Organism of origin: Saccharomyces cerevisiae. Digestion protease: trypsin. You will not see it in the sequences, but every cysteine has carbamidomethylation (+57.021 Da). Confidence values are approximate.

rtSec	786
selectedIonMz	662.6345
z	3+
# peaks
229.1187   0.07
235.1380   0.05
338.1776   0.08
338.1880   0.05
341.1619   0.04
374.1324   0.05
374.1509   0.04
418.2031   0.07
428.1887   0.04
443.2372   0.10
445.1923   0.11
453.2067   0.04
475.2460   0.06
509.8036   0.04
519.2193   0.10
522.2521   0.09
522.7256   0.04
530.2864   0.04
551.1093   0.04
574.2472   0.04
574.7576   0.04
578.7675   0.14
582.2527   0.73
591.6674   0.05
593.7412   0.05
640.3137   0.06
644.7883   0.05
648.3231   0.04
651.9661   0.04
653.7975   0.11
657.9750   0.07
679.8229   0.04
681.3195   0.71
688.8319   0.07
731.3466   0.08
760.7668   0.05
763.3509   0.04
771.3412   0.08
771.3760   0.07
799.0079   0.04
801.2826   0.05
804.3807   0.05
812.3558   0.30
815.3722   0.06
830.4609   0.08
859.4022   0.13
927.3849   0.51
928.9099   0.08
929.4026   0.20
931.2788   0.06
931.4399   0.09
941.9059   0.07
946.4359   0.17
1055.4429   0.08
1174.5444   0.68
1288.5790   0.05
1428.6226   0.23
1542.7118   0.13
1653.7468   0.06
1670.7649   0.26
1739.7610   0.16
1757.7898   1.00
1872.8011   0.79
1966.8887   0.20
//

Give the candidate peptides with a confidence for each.
LDSELKNMQDMVEDYR
Est. probability: 99%

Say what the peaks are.
mz,ion
229.1187,b2
338.1776,y2
341.1619,y5²⁺
374.1509,NMQ internal
445.1923,b4
453.2067,y3
519.2193,y8-H2O²⁺
578.7675,b10-H2O²⁺
582.2527,y4
593.7412,y9²⁺
644.7883,b11-NH3²⁺
681.3195,y5
812.3558,y6
927.3849,y7
931.4399,b8
1055.4429,y8
1174.5444,b10
1428.6226,y11
1653.7468,y13-NH3
1670.7649,y13
1739.7610,y14-H2O
1757.7898,y14
1872.8011,y15

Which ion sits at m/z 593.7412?
m/z 593.7412 is labelled y9²⁺, which refers to the last 9 residues (MQDMVEDYR), charge 2+.

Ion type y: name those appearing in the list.
y2, y3, y4, y5, y6, y7, y8, y9, y11, y13, y14 and y15.